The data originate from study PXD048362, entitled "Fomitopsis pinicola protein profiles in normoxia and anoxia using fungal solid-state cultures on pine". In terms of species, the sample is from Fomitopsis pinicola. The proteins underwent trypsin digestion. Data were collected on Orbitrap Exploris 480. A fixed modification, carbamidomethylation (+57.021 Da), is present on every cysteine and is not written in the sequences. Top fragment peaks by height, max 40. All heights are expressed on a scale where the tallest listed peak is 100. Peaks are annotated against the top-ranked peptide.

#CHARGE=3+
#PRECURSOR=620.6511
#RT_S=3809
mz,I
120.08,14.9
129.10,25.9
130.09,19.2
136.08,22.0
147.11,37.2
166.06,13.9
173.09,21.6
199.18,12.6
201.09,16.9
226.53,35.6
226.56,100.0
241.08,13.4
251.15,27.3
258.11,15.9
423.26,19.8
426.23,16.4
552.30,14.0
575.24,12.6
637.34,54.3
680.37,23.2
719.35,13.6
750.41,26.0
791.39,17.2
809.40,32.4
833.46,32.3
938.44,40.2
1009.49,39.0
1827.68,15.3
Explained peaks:
147.11: y1+ +K
423.26: y3+ +YL
552.30: y4+ +E
680.37: y5+ +Q
809.40: y6+ +E
938.44: y7+ +E
1009.49: y8+ +A
251.15: b2+ +IH
637.34: b6+
750.41: b7+ +L
426.23: b8++ +T
719.35: b13++
129.10: y1-H2O+
130.09: y1-NH3+
791.39: y6-H2O+
833.46: b8-H2O+
173.09: internal-TA
201.09: internal-AE
258.11: internal-EQ
136.08: immonium Y
Proposed sequence: IHSLGELTAEEQEYLK
Match confidence: 0.99
Modified residues: none; Backbone bonds with an ion: 10 of 15; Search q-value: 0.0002; Observed mass: 1858.931 Da